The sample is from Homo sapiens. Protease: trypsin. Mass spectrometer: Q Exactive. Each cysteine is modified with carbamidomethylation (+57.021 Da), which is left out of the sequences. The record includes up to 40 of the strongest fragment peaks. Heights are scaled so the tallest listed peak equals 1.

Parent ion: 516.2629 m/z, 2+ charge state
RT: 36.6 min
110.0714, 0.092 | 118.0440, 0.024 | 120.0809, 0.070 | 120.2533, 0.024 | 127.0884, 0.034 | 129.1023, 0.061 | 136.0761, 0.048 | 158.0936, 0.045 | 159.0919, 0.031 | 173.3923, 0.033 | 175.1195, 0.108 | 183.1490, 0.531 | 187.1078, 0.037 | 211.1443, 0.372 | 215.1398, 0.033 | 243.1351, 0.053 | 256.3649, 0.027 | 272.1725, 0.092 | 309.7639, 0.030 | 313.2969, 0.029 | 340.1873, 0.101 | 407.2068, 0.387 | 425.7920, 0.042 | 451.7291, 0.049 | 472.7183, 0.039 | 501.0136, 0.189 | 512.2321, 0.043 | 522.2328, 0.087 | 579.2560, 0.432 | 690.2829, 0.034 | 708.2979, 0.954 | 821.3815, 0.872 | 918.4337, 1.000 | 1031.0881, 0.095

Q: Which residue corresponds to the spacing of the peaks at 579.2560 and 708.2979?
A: gap=129.0419; residue=glutamate (E); residue mass=129.0426

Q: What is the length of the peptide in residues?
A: It contains 9 residues.

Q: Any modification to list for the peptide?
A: Yes, modified as follows: deamidation on N6.

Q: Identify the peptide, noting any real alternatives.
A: LPLEGN[Deamidated]TMR
Match confidence: confident, 99%

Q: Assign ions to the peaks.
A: 158.0936 [y1-NH3], 175.1195 [y1], 183.1490 [a2], 211.1443 [b2], 215.1398 [int. LE-CO], 243.1351 [int. LE], 340.1873 [int. PLE], 407.2068 [y3], 512.2321 [int. PLEGN[Deamidated]], 522.2328 [y4], 579.2560 [y5], 690.2829 [y6-H2O], 708.2979 [y6], 821.3815 [y7], 918.4337 [y8]

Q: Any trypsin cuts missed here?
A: None.

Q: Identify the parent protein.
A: Nidogen-1 (NID1, P14543), residues 957 to 965.